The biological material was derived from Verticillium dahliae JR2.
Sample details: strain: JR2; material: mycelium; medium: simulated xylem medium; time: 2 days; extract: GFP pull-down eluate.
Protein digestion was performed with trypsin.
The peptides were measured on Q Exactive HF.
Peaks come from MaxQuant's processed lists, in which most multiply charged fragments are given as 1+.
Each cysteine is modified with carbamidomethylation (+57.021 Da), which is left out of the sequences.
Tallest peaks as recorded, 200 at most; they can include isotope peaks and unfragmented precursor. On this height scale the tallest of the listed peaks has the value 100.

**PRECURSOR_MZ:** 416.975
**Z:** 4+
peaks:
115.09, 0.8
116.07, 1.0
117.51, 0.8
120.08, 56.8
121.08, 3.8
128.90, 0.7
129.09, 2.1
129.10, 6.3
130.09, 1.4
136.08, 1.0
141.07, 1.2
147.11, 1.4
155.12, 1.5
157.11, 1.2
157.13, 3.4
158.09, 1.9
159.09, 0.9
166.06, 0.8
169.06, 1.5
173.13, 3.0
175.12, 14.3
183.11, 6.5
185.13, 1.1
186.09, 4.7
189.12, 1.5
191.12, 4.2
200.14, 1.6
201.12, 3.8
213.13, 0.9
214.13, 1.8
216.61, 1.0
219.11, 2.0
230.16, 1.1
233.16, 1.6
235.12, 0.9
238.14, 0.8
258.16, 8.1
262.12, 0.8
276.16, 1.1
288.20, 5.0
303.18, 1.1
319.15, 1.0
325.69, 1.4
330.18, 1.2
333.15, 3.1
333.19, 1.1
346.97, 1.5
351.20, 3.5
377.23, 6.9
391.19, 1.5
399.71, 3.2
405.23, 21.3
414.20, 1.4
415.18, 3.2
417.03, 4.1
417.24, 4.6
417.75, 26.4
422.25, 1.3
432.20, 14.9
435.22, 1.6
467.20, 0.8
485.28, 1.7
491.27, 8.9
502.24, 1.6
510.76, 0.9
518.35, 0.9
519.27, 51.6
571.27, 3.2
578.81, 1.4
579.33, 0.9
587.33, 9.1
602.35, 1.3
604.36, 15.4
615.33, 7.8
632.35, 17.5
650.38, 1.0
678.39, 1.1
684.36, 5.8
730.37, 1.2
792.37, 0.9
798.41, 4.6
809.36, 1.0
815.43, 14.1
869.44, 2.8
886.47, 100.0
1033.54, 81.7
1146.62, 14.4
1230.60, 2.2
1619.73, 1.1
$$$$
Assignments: 175.12 = y(1), 432.20 = y(3), 216.61 = y(3)++, 351.20 = y(5)++, 815.43 = y(6), 886.47 = y(7), 1033.54 = y(8), 1146.62 = y(9), 258.16 = b(2), 405.23 = b(3), 519.27 = b(4), 632.35 = b(5), 157.11 = y(1)-H2O, 158.09 = y(1)-NH3, 415.18 = y(3)-NH3, 571.27 = y(4)-NH3, 684.36 = y(5)-NH3, 798.41 = y(6)-NH3, 399.71 = y(6)-NH3++, 869.44 = y(7)-NH3, 435.22 = y(7)-NH3++, 502.24 = b(4)-NH3, 615.33 = b(5)-NH3, 230.16 = a(2), 377.23 = a(3), 491.27 = a(4), 604.36 = a(5), 186.09 = AN internal, 191.12 = FA-CO internal, 219.11 = FA internal, 262.12 = FN internal, 120.08 = imm. F, 121.08 = imm. F M+1
Top hit: RTFNLFANLRPCR [0.99]
Modified residues: only the fixed ones | Formula: C73H117N25O18S | Monoisotopic mass: 1663.8729 Da | Precursor neutral mass: 1663.871 Da | Stretches of unproven order: R1-T2, L9-R10, P11-C12